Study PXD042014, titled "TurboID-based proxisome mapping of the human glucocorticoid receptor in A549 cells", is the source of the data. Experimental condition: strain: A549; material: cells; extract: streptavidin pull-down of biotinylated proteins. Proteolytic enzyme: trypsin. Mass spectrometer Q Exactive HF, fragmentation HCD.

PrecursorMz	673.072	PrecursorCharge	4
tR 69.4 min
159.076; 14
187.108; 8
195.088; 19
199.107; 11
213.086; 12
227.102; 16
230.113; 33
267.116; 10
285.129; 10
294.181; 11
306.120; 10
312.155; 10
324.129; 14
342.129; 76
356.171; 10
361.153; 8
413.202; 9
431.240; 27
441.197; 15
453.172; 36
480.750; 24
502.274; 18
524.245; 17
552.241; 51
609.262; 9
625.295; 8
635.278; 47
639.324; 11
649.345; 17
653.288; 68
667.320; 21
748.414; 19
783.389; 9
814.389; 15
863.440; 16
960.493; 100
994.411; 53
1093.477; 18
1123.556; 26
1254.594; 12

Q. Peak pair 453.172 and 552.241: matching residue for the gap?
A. The distance between the peaks is 99.069, which fits the residue mass of valine (V), 99.068.

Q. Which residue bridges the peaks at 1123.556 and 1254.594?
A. Here the gap is 131.038, a match for methionine (M) with its residue mass of 131.040.

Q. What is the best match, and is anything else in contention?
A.
* HGEEVTPEDVLSAAMYPDVFAHFK, firm

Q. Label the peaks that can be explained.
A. 159.076 (SA internal) | 195.088 (b2) | 199.107 (TP internal) | 213.086 (PD internal) | 227.102 (PE internal) | 230.113 (SAA internal) | 294.181 (y2) | 306.120 (b3-H2O) | 312.155 (PDV internal) | 324.129 (b3) | 342.129 (PED internal) | 356.171 (FAH internal) | 361.153 (SAAM internal) | 431.240 (y3) | 441.197 (PEDV internal) | 453.172 (b4) | 480.750 (y8++) | 502.274 (y4) | 524.245 (a5) | 552.241 (b5) | 625.295 (a6) | 635.278 (b6-H2O) | 649.345 (y5) | 653.288 (b6) | 667.320 (PDVFAH internal) | 748.414 (y6) | 863.440 (y7) | 960.493 (y8) | 994.411 (b9) | 1093.477 (b10) | 1123.556 (y9) | 1254.594 (y10)

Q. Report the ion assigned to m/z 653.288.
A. Peak at m/z 653.288, assigned b6: the first 6 residues (HGEEVT), charge 1+.

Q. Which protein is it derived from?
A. Pyruvate carboxylase, mitochondrial (PC, P11498), residues 998 to 1021.